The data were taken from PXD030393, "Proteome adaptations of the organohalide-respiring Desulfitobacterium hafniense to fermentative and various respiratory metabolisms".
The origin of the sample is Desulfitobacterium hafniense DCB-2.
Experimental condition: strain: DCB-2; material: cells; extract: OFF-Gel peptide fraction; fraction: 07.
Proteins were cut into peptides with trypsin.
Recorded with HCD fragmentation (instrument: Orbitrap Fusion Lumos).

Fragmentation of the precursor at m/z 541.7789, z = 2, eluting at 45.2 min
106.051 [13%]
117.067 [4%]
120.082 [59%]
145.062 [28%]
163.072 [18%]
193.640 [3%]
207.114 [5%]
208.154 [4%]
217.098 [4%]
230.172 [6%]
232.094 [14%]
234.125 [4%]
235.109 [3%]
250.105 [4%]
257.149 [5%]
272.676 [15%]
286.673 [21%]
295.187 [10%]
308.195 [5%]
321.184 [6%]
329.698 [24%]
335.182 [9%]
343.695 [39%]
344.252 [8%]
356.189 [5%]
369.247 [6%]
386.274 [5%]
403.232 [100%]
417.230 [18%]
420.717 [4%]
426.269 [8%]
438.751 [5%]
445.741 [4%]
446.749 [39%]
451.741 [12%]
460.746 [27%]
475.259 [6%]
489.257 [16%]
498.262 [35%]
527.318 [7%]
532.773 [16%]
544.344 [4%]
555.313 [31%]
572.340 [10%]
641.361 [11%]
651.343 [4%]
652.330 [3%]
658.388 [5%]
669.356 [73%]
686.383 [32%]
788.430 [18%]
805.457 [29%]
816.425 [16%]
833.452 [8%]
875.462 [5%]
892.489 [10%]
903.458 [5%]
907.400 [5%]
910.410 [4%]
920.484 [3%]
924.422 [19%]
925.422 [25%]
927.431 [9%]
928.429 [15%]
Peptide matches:
1. (tmt)-RGENFSGS [secure]
Formula: C42[13C]4H72N13[15N]O16
Precursor mass error: +7.1 ppm
Explained intensity: 55%
Cleavages seen: 6 of 7
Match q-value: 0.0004
Protein: Dihydropteroate synthase (Dhaf_0151, B8FZD6)
Organism: Desulfitobacterium hafniense
Measured neutral mass: 1081.543 Da
Residues the ladder does not order: G2-E3
Fragment matches: y1 = 106.051, y2 = 163.072, y3 = 250.105, b1 = 386.274, b3 = 572.340, b4 = 686.383, b4++ = 343.695, b5 = 833.452, b5++ = 417.230, b6 = 920.484, b6++ = 460.746, b7++ = 489.257, y2-H2O = 145.062, y3-H2O = 232.094, b2-NH3 = 426.269, b3-NH3 = 555.313, b4-NH3 = 669.356, b4-NH3++ = 335.182, b5-NH3 = 816.425, b6-NH3 = 903.458, b6-H2O++ = 451.741, a3 = 544.344, a4 = 658.388, a5 = 805.457, a6 = 892.489, precursor-H2O++ = 532.773, int. FS-CO = 207.114, int. FS-H2O = 217.098, int. FS = 235.109, imm(F) = 120.082, cleaved tag = 230.172